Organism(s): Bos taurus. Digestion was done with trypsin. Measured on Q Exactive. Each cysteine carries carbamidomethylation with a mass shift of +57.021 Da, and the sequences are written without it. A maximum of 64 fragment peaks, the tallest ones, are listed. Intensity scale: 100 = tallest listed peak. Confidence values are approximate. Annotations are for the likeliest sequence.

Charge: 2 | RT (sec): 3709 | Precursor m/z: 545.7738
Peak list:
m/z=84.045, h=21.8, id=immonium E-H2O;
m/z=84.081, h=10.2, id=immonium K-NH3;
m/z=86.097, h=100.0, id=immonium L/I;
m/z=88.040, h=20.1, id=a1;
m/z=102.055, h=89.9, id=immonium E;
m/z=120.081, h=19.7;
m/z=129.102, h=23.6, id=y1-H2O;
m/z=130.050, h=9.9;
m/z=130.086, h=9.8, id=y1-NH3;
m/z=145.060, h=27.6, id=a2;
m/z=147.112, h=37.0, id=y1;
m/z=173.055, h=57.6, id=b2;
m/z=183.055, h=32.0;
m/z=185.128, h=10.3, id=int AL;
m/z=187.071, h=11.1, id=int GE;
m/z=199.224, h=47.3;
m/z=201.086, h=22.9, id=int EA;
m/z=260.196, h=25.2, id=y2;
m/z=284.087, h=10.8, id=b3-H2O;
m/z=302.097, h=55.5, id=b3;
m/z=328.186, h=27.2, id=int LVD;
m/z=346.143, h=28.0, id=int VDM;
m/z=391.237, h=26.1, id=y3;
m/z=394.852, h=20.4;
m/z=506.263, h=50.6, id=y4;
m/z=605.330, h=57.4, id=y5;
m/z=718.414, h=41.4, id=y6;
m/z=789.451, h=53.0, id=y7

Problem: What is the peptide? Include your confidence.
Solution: DGEALVDMLK
Assignment confidence: 99%

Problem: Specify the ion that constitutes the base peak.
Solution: m/z 86.097: immonium L/I, the immonium ion of leucine or isoleucine.

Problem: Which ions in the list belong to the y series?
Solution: y1, y2, y3, y4, y5, y6 and y7.